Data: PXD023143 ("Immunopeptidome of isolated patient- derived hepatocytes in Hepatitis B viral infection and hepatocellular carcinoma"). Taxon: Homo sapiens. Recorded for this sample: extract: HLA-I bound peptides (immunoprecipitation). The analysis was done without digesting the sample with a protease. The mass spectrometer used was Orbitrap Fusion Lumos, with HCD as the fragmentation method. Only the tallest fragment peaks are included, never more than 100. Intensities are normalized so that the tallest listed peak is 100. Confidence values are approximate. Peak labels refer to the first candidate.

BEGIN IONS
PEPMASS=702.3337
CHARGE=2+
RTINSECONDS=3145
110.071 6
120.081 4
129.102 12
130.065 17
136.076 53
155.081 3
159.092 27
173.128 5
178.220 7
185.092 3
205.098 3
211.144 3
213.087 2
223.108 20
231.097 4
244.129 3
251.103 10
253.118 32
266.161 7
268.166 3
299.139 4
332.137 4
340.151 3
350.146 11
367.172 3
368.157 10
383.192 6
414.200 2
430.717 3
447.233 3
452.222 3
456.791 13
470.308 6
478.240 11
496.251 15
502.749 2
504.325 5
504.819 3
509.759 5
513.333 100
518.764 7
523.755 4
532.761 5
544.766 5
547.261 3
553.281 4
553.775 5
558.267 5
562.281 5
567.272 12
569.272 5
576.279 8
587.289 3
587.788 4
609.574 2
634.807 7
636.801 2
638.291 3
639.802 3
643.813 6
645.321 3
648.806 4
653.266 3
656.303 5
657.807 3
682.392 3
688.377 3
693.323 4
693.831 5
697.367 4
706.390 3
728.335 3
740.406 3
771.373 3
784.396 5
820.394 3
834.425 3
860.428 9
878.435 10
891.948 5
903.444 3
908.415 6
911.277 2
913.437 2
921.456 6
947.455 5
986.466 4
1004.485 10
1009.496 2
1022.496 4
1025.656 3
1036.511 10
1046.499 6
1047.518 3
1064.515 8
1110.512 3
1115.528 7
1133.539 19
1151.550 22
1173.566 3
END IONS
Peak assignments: immonium H = 110.071, immonium Y = 136.076, immonium W = 159.092, int. PL = 211.144, b2-H2O = 213.087, int. SY-CO = 223.108, b2 = 231.097, int. SY = 251.103, y2 = 253.118, int. HK = 266.161, int. PLG = 268.166, y3 = 340.151, b3-H2O = 350.146, b3 = 368.157, int. PLGD = 383.192, b8-H2O^2 = 430.717, b4-H2O = 478.240, b4 = 496.251, y9-H2O^2 = 509.759, y9^2 = 518.764, b9-H2O^2 = 523.755, b9^2 = 532.761, b10-H2O^2 = 567.272, int. PLGDW = 569.272, b10^2 = 576.279, y10^2 = 587.289, y10^2 M+1 = 587.788, b11-H2O^2 = 648.806, int. PLGDWS = 656.303, b11^2 = 657.807, b6-H2O = 688.377, precursor-H2O^2 = 693.323, precursor-H2O^2 M+1 = 693.831, b6 = 706.390, b8-H2O = 860.428, b8 = 878.435, y8 = 908.415, y9 = 1036.511, b9-H2O = 1046.499, b9 = 1064.515, b10-H2O = 1133.539, b10 = 1151.550, y10 = 1173.566
ID: ETHKPLGDWSYA (high)
Chemical formula: C64H90N16O20 | Calculated mass: 1402.6517 Da | Explained intensity: 54% | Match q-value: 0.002 | Source protein: Delta-1-pyrroline-5-carboxylate dehydrogenase, mitochondrial (ALDH4A1, P30038) | Protein positions: 549-560 | Organism: Homo sapiens | Precursor neutral mass: 1402.653 Da | Residues the ladder does not order: E1-T2, P5-L6, G7-D8